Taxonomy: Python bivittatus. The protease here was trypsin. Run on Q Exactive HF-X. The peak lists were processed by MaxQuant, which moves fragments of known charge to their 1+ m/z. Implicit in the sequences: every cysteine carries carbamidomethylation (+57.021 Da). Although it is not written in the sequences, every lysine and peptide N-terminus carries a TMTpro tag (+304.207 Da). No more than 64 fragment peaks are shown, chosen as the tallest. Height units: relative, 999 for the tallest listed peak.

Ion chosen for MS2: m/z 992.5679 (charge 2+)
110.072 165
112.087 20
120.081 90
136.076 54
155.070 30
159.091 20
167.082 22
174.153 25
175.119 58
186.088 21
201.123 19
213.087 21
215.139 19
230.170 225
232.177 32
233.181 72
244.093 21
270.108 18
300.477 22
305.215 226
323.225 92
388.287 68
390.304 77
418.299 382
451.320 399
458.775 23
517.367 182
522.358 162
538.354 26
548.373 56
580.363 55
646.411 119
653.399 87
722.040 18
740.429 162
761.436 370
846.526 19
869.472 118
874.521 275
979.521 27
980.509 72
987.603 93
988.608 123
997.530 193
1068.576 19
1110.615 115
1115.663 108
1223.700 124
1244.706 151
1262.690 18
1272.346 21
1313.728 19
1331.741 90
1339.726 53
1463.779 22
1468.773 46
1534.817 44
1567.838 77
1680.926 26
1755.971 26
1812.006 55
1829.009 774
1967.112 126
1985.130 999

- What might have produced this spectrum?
  LVEDLIQESMAK
Certainty: 99%
Lower-ranked matches: none

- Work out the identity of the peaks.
  451.320 y1; 418.299 b1; 761.436 b4; 874.521 b5; 305.215 whole tag; 997.530 y6; 517.367 b2; 740.429 y4; 522.358 y2; 1244.706 b8; 1223.700 y8; 646.411 b3; 869.472 y5; 1110.615 y7; 1115.663 b7; 987.603 b6; 1331.741 b9; 653.399 y3; 390.304 a1; 980.509 y6-17; 979.521 y6-18; 846.526 a5; 1313.728 b9-18